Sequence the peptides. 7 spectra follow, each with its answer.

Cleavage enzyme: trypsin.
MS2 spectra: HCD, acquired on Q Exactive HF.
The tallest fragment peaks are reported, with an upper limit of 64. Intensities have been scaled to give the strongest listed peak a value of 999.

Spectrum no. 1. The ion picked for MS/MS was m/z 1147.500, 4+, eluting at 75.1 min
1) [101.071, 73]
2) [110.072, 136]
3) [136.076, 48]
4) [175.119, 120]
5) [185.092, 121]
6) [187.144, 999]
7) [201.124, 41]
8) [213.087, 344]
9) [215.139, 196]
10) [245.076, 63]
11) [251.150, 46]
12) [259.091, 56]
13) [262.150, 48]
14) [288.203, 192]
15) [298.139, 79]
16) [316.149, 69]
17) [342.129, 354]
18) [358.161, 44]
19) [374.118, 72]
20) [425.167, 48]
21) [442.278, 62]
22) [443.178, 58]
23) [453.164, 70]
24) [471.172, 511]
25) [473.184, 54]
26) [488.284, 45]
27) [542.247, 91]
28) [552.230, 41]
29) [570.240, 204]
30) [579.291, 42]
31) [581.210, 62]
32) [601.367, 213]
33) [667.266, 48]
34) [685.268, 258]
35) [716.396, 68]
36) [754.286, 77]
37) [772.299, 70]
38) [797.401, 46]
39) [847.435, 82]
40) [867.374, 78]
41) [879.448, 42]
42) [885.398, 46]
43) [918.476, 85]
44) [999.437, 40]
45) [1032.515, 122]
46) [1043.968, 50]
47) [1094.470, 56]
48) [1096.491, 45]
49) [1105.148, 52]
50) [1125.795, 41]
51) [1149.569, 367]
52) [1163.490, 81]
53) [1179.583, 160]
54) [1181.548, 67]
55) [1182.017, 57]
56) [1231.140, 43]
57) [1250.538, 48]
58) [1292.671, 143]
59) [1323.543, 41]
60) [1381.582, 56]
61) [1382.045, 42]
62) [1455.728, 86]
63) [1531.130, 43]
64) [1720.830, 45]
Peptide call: TLPDEEVDSILAEDGEIDM[Oxidation]HC[Carbamidomethyl]DYC[Carbamidomethyl]GNHYLFNAMDIAEIR, strong, 90%
Assigned peaks:
- 110.072: Imm-H
- 136.076: Imm-Y
- 175.119: y1+
- 185.092: internal PD-CO
- 187.144: a2+
- 201.124: internal SI
- 213.087: internal PD
- 215.139: b2+
- 245.076: internal DE
- 259.091: internal EE
- 288.203: y2+
- 298.139: internal DSI-H2O
- 316.149: internal DSI
- 342.129: internal PDE
- 358.161: internal EEV
- 374.118: internal DEE
- 471.172: internal PDEE
- 473.184: internal DEEV
- 488.284: y4+
- 570.240: internal PDEEV
- 601.367: y5+
- 685.268: internal PDEEVD
- 716.396: y6+
- 847.435: y7+
- 918.476: y8+
- 1032.515: y9+
- 1043.968: y17++
- 1125.795: y28+++
- 1163.490: y29+++
- 1179.583: y10+
- 1292.671: y11+
- 1323.543: y21++
- 1455.728: y12+

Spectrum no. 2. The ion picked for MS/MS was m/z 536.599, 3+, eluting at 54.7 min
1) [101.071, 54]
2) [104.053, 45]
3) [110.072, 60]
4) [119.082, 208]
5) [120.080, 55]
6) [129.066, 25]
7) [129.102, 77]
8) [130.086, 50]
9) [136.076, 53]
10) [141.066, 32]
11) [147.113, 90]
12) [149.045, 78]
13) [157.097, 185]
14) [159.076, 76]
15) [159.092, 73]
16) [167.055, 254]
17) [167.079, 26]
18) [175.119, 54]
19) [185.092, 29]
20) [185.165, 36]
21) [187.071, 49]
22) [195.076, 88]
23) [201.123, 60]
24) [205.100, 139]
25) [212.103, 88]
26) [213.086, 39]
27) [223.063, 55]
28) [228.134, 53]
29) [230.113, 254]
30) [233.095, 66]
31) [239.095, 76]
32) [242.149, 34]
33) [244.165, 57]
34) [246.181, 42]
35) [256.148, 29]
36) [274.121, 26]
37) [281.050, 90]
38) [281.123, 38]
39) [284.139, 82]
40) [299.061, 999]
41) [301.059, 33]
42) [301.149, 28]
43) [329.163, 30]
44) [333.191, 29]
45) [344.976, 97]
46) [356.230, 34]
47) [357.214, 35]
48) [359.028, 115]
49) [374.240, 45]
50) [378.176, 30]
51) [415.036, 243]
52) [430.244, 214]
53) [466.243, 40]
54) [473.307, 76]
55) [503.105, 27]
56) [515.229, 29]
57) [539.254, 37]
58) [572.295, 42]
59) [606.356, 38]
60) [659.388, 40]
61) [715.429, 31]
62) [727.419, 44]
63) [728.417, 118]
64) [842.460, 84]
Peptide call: TMASAAAGSNSWVQVK, strong, 90%
Assigned peaks:
- 101.071: Imm-Q
- 104.053: Imm-M
- 129.102: y1-H2O+
- 130.086: y1-NH3+
- 147.113: y1+
- 159.092: Imm-W
- 205.100: a2+
- 233.095: b2+
- 246.181: y2+
- 356.230: y3-H2O+
- 357.214: y3-NH3+
- 374.240: y3+
- 473.307: y4+
- 515.229: b6-H2O+
- 659.388: y5+

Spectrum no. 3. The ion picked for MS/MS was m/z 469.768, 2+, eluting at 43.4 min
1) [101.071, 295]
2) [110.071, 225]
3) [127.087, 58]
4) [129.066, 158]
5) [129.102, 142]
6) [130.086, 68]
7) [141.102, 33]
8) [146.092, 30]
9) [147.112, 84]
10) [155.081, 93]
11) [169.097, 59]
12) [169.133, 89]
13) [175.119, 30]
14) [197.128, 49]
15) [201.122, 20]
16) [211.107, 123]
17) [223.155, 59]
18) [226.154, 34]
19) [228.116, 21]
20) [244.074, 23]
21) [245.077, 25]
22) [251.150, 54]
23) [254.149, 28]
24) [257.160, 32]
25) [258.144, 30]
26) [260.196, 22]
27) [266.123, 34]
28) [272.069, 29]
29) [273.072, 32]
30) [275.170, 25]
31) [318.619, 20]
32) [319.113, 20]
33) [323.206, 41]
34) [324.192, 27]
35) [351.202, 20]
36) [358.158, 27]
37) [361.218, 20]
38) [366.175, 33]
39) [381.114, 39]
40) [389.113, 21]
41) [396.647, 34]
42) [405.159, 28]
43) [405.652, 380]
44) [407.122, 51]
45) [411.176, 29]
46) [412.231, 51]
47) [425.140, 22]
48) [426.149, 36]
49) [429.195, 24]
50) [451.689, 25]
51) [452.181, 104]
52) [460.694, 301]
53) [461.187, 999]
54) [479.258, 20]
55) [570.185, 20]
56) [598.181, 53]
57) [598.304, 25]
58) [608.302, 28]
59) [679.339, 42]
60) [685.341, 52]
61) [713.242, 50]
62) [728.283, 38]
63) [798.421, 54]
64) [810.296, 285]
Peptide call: HLDIEALK, strong, 90%
Assigned peaks:
- 110.071: Imm-H
- 129.102: y1-H2O+
- 130.086: y1-NH3+
- 147.112: y1+
- 223.155: a2+
- 251.150: b2+
- 260.196: y2+
- 366.175: b3+
- 479.258: b4+
- 608.302: b5+
- 679.339: b6+

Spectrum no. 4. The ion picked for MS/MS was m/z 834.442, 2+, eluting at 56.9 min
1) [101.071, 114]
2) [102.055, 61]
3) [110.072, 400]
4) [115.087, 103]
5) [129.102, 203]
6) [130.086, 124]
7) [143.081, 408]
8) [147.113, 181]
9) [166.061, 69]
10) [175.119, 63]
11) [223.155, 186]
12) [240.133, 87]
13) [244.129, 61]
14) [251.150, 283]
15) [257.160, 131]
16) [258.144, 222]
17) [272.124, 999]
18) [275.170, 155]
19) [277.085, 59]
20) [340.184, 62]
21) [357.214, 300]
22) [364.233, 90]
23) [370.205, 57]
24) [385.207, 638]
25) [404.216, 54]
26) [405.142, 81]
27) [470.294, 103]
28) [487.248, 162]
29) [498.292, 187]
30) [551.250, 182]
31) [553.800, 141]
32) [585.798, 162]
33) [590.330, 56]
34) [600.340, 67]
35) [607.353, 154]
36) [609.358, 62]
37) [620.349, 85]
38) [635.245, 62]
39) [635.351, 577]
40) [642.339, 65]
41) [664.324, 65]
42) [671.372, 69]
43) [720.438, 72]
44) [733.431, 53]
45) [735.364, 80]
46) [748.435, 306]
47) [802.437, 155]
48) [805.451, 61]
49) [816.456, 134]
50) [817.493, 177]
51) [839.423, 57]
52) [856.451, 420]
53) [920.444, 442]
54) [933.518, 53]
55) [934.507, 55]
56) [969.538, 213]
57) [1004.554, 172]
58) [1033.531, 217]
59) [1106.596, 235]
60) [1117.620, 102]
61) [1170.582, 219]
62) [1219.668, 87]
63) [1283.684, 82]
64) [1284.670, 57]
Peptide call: AAEIIHIGQAIM[Oxidation]EQK, very strong, 99%
Assigned peaks:
- 101.071: Imm-Q
- 102.055: Imm-E
- 110.072: Imm-H
- 115.087: a2+
- 129.102: y1-H2O+
- 130.086: y1-NH3+
- 143.081: b2+
- 147.113: y1+
- 223.155: internal IH-CO
- 244.129: a3+
- 251.150: internal IH
- 257.160: y2-H2O+
- 258.144: y2-NH3+
- 272.124: b3+
- 275.170: y2+
- 277.085: internal M[Oxidation]E
- 357.214: a4+
- 364.233: internal IIH
- 370.205: internal IGQA
- 385.207: b4+
- 404.216: y3+
- 405.142: internal M[Oxidation]EQ
- 470.294: a5+
- 487.248: y4-CH4SO+
- 498.292: b5+
- 551.250: y4+
- 553.800: y10-CH4SO++
- 585.798: y10++
- 607.353: a6+
- 635.351: b6+
- 642.339: y11++
- 664.324: y5+
- 671.372: y6-CH4SO+
- 720.438: a7+
- 735.364: y6+
- 748.435: b7+
- 802.437: p-CH4SO++
- 805.451: b8+
- 856.451: y8-CH4SO+
- 920.444: y8+
- 933.518: b9+
- 969.538: y9-CH4SO+
- 1004.554: b10+
- 1033.531: y9+
- 1106.596: y10-CH4SO+
- 1117.620: b11+
- 1170.582: y10+
- 1219.668: y11-CH4SO+
- 1283.684: y11+

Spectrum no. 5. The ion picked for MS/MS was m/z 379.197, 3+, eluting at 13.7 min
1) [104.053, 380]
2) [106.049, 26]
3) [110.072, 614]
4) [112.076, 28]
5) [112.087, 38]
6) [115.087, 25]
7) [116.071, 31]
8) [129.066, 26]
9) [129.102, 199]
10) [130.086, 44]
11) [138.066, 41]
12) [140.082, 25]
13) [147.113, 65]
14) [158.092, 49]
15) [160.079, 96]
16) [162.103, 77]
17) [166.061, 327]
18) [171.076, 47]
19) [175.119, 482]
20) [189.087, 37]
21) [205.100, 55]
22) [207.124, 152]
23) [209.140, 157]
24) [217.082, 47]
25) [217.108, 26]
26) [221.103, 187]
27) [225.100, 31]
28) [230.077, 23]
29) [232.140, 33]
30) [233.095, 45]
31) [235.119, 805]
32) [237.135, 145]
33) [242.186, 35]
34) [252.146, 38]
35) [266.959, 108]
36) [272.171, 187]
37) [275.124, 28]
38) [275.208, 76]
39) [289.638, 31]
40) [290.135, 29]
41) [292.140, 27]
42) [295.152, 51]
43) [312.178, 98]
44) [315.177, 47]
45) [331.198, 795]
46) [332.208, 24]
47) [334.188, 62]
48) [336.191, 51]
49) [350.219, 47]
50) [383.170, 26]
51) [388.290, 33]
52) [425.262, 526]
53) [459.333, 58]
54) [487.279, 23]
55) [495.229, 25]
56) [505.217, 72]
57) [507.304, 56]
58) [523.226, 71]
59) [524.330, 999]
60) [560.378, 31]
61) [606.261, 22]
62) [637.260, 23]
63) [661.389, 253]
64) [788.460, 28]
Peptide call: MTDNNTALKK, strong, 90%
Assigned peaks:
- 104.053: Imm-M
- 129.102: y1-H2O+
- 130.086: y1-NH3+
- 147.113: y1+
- 205.100: a2+
- 233.095: b2+
- 275.208: y2+
- 388.290: y3+
- 459.333: y4+
- 560.378: y5+
- 788.460: y7+

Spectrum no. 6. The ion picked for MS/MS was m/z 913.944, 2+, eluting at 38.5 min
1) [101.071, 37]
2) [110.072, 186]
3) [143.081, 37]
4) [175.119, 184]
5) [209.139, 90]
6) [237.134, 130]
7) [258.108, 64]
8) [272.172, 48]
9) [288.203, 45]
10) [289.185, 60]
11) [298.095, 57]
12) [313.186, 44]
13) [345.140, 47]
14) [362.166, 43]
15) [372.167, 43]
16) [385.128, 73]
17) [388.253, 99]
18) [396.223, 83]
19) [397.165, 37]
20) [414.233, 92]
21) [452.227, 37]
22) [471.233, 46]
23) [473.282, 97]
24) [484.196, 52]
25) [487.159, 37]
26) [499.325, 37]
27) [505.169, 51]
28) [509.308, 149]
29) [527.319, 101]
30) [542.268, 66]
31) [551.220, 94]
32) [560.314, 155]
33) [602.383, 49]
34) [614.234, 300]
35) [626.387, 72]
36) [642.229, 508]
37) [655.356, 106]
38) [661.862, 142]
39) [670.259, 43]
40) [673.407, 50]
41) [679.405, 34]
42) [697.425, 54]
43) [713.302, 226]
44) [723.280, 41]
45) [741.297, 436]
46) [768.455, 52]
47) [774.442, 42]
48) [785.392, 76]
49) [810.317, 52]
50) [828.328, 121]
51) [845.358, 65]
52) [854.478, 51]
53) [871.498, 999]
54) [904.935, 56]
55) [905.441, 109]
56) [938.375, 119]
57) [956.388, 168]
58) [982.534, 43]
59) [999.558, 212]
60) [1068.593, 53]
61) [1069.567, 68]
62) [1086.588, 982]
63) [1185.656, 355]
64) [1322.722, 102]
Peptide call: AADSC[Carbamidomethyl]HVSQPTLSGQIR, very strong, 99%
Assigned peaks:
- 101.071: Imm-Q
- 110.072: Imm-H
- 143.081: b2+
- 175.119: y1+
- 209.139: internal HV-CO
- 237.134: internal HV
- 258.108: b3+
- 288.203: y2+
- 298.095: internal C[Carbamidomethyl]H
- 345.140: b4+
- 385.128: internal SC[Carbamidomethyl]H
- 397.165: internal C[Carbamidomethyl]HV
- 452.227: internal HVSQ
- 473.282: y4+
- 484.196: internal SC[Carbamidomethyl]HV
- 487.159: b5-H2O+
- 505.169: b5+
- 560.314: y5+
- 614.234: a6+
- 642.229: b6+
- 661.862: y12++
- 713.302: a7+
- 723.280: b7-H2O+
- 741.297: b7+
- 774.442: y7+
- 785.392: y14++
- 810.317: b8-H2O+
- 828.328: b8+
- 854.478: y8-NH3+
- 871.498: y8+
- 904.935: p-H2O++
- 905.441: p-H2O++ isotope
- 938.375: b9-H2O+
- 956.388: b9+
- 982.534: y9-NH3+
- 999.558: y9+
- 1069.567: y10-NH3+
- 1086.588: y10+
- 1185.656: y11+
- 1322.722: y12+

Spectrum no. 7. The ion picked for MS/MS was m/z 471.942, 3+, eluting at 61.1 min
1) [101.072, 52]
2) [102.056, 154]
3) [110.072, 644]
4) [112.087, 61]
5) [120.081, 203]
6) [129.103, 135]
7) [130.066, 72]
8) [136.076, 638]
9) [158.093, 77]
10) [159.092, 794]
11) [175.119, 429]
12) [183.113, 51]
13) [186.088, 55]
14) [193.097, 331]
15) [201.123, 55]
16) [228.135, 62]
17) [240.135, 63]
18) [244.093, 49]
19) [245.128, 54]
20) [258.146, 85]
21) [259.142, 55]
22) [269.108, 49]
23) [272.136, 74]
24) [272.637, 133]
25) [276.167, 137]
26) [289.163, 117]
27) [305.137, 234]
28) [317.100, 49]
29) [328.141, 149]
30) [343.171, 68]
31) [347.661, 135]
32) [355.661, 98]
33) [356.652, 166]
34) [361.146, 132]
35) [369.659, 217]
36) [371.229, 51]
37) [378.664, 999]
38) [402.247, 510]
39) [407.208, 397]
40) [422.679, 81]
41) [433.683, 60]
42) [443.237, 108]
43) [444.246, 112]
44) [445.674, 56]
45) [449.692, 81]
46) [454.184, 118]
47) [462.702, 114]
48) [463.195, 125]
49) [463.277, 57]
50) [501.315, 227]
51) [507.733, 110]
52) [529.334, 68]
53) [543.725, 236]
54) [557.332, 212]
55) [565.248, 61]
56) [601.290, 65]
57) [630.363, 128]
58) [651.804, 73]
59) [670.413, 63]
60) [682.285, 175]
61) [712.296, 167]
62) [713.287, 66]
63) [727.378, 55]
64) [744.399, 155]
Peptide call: KESVILNEVLNR, very strong, 99%
Assigned peaks:
- 102.056: Imm-E
- 112.087: Imm-R-NH3
- 158.093: y1-NH3+
- 175.119: y1+
- 240.135: b2-H2O+
- 258.146: b2+
- 272.136: y2-NH3+
- 289.163: y2+
- 402.247: y3+
- 444.246: b4+
- 501.315: y4+
- 529.334: a5+
- 557.332: b5+
- 630.363: y5+
- 670.413: b6+
- 727.378: y6-NH3+
- 744.399: y6+